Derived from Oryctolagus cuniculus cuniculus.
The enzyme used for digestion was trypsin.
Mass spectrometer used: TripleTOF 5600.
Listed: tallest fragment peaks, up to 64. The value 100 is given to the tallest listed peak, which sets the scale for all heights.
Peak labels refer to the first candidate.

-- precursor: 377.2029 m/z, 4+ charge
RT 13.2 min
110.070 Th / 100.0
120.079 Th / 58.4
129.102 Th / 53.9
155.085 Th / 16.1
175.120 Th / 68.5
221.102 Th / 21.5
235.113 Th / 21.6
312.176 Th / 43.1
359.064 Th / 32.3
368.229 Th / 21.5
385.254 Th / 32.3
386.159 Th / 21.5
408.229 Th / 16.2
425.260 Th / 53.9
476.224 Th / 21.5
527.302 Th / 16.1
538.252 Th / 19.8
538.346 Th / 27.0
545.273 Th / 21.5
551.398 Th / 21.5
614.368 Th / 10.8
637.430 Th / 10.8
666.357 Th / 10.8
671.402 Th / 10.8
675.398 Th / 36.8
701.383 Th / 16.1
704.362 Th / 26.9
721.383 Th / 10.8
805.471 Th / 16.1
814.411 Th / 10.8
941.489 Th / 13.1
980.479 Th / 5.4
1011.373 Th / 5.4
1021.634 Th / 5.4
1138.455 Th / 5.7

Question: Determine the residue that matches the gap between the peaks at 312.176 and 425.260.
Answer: The two peaks differ by 113.084; this matches leucine or isoleucine (L/I), residue mass 113.084.

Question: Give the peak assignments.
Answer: 175.120: y1 | 312.176: y2 | 425.260: y3 | 538.346: y4 | 675.398: y5 | 941.489: y7 | 666.357: b11^2+ | 408.229: y3-NH3 | 476.224: b8-NH3^2+ | 110.070: imm. H | 120.079: imm. F

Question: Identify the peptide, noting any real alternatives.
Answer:
- KFSTTHEHLIHR	confident, 99%

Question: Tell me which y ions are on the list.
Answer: y1, y2, y3, y4, y5 and y7.